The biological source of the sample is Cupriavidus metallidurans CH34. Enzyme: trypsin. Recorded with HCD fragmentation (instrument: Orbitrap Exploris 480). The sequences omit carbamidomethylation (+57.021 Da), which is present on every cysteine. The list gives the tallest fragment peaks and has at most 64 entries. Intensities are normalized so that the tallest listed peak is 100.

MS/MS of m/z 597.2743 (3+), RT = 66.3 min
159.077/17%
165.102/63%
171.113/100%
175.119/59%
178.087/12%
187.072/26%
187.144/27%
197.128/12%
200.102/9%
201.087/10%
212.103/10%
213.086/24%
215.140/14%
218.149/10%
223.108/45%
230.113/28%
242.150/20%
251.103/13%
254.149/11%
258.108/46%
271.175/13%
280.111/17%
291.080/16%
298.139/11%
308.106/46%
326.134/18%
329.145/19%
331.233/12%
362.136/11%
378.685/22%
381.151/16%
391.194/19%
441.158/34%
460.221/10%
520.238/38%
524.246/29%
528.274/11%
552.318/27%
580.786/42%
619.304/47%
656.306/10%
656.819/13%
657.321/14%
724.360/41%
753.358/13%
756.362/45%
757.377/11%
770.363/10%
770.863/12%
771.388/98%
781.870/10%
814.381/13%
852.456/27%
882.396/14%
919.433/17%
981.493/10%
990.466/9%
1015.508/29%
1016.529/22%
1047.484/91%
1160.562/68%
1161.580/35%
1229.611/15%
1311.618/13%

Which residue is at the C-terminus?
The residue is arginine (R).

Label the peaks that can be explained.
{"y1 +R": 175.12, "y4 +YIT": 552.32, "y6 +GD": 724.36, "y7 +K": 852.46, "y8 +Y": 1015.51, "y10 +DV": 1229.61, "y12++ +YM(ox)": 770.36, "b2 +YS": 251.10, "a2": 223.11, "y12++ isotope": 770.86}

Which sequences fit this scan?
- YSYM(ox)DVYKGDYITR (0.99)

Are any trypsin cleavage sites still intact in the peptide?
Missed after K8; count 1.

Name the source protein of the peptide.
enoyl-CoA hydratase (paaF, Q1LIJ2), residues 73 to 86.

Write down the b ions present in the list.
b2.